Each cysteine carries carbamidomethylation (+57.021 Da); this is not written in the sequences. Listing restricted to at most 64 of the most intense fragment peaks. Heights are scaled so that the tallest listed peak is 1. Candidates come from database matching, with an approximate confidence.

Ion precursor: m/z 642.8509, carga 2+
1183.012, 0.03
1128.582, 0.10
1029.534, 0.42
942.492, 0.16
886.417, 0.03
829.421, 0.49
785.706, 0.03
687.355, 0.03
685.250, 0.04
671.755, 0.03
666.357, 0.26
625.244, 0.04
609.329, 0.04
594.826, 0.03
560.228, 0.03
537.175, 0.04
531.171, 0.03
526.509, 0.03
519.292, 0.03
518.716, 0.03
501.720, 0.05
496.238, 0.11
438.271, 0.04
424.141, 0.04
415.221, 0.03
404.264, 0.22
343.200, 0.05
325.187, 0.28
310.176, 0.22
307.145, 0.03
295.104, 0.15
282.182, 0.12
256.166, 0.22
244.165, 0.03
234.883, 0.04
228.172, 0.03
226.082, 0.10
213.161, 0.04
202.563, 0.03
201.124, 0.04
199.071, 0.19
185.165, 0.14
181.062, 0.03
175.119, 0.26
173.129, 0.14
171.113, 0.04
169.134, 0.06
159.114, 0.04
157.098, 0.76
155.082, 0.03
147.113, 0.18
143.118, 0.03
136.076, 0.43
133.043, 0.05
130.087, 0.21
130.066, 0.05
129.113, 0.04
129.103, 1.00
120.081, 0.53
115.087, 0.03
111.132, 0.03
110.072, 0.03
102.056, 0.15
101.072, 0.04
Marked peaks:
120.081 Imm-F
129.103 a1
129.113 Imm-R
136.076 Imm-Y
157.098 b1
173.129 int. SL-CO
175.119 y1
201.124 int. SL
228.172 a2
256.166 b2
325.187 b3-H2O
343.200 b3
404.264 y3
415.221 y6²⁺
438.271 b4-H2O
519.292 y4
666.357 y5
829.421 y6
942.492 y7
1029.534 y8
Potential peptides: {"[+43.0058]-LVSLYFDTKR": "99%"}
Error: -0.1 ppm | Backbone bonds with an ion: 8 of 9 | Protein match: 26S proteasome non-ATPase regulatory subunit 11 (PSMD11, O00231) | Position in protein: 133-142 | Organism: Homo sapiens | Order not shown by the fragments: T8-K9

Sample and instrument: Source species: Homo sapiens. Recorded for this sample: material: lung tissue; clinical group: lung squamous cell carcinoma tumor; method: label-free LC-MS/MS, Q Exactive, basic reversed-phase fractionation; fraction: bRPLC fraction 01. Digest: trypsin. Which fragmentation method? HCD.